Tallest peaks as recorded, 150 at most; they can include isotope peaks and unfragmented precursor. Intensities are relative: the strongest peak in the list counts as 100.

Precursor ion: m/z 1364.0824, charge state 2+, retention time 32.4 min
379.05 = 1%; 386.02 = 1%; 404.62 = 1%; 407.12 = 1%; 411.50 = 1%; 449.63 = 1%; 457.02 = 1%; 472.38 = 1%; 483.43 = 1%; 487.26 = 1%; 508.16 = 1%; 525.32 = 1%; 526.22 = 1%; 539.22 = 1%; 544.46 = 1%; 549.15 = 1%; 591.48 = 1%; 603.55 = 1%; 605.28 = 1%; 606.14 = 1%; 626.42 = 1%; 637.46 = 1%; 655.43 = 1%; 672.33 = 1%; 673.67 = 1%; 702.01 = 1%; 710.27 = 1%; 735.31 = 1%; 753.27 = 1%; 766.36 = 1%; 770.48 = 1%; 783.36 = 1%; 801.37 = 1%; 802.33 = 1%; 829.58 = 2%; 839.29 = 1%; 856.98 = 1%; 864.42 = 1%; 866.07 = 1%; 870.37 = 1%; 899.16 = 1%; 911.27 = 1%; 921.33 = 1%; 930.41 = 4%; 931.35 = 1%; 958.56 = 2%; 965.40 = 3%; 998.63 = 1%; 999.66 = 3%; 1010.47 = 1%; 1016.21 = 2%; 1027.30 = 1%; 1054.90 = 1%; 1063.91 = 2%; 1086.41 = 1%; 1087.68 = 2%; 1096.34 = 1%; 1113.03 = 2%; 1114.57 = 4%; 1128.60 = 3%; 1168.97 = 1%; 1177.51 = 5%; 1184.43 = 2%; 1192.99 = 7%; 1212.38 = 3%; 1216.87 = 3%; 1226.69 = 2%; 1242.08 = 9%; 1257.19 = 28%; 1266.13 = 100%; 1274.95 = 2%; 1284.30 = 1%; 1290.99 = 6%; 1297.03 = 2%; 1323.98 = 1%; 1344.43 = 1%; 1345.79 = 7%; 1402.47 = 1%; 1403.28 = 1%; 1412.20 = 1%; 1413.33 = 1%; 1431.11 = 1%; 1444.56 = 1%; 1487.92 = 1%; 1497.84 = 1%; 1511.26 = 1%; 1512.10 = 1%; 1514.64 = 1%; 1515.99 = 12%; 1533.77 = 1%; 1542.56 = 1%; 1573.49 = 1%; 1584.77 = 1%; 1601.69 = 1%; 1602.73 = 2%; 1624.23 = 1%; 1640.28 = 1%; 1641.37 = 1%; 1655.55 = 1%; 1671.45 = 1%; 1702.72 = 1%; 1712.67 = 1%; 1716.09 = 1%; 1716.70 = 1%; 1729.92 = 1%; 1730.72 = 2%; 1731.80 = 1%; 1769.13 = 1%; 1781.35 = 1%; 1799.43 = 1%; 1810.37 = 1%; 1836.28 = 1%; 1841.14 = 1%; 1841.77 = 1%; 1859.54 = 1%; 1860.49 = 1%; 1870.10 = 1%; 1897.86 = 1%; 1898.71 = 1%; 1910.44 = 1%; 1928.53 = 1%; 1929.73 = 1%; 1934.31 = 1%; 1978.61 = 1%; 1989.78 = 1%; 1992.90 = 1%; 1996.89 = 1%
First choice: (+229.16)-LEK(+229.16)EEEEGISQES(+79.97)S(+79.97)EEEQ
Certainty: 0.98
Formula: C100[13C]8H175N23[15N]2O52P2; Mass error: +0.0 ppm; Explained intensity: 29%; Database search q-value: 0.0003; Protein match: High mobility group protein HMG-I/HMG-Y (HMGA1, P17096); Location: 90-107; Taxon: Homo sapiens; Precursor neutral mass: 2726.150 Da; Residues the ladder does not order: K3-E4, G8-I9, S10-Q11, E12-E16
Fragment assignments: b4 at 958.56; b13-98(2+) at 965.40; b5 at 1087.68; b15-98(2+) at 1113.03; y9-98 at 1114.57; y16(2+) at 1128.60; b16-98(2+) at 1177.51; y17(2+) at 1192.99; y9 at 1212.38; b6 at 1216.87; b16(2+) at 1226.69; b17-98(2+) at 1242.08; b17(2+) at 1290.99; b7 at 1345.79; b9 at 1515.99; b11 at 1730.72; b11 13C at 1731.80

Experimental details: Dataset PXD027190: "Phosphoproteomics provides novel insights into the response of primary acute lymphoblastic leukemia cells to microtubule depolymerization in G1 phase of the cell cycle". Origin (species): Homo sapiens. Sample details: strain: ALL-5 primary acute lymphoblastic leukemia cells; material: cells (G1 phase, elutriated); health: acute lymphoblastic leukemia; medium: Iscove's Modified Dulbecco's Medium with supplements; extract: phosphopeptide enriched (TiO2 and Fe-NTA). Digested with trypsin. The experiment used Orbitrap Fusion Lumos as its mass spectrometer. Low-resolution MS/MS; allow 0.5 m/z on fragment masses.